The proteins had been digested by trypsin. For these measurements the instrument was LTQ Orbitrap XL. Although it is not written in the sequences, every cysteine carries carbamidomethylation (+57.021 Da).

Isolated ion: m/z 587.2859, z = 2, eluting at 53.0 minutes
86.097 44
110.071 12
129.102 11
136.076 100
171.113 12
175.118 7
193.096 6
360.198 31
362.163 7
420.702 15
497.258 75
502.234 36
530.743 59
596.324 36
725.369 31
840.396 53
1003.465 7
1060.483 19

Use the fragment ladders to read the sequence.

The precursor appears at m/z 587.2859 with charge 2+; its neutral mass is 1172.557 Da.

Start at 19.018 (water plus a proton) and follow the y series from the C-terminus:
y1 175.118: +156.100 = R
y3 360.198: +185.080 = a gap (could be A + N, or G + Q, in either order)
y4 497.258: +137.060 = H
y5 596.324: +99.066 = V
y6 725.369: +129.045 = E
y7 840.396: +115.027 = D
y8 1003.465: +163.069 = Y
y9 1060.483: +57.018 = G
Step from the last y ion to MH+: 113.08 = L/I

Putting the steps together: LGYDEVH[185.080]R. This is not a full sequence. L is written for L/I.

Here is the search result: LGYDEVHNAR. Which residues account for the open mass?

185.080 Da is NA, whose residues add up to 185.080.
Peptide mass: 1172.557 Da (calculated).

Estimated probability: 0.99
Peaks accounted for:
175.118	y1 +R
360.198	y3 +NA
497.258	y4 +H
596.324	y5 +V
725.369	y6 +E
840.396	y7 +D
420.702	y7^2+
1003.465	y8 +Y
502.234	y8^2+
1060.483	y9 +G
530.743	y9^2+
171.113	b2 +LG
86.097	immonium L/I
110.071	immonium H
136.076	immonium Y